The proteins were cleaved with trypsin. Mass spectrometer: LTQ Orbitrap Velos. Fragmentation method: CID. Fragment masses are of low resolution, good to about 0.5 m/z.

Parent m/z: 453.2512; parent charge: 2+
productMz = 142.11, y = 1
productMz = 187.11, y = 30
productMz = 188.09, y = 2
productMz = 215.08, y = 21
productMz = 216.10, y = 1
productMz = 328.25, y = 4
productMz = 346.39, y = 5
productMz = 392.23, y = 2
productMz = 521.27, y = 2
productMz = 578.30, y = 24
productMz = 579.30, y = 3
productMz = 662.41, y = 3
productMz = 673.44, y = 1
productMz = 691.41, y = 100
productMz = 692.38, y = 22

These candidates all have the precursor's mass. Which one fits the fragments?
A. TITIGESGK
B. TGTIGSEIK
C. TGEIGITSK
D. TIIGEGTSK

TIIGEGTSK, candidate D. Totals of matched b and y ions: 3 for A, 0 for B, 0 for C and 7 for D.

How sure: very strong, 99%
Identified fragments:
ion	m/z
a2	187.11
b2	215.08
b3	328.25
y7++	346.39
y4	392.23
y5	521.27
y6	578.30
y6 M+1	579.30
y7-H2O	673.44
y7	691.41
y7 M+1	692.38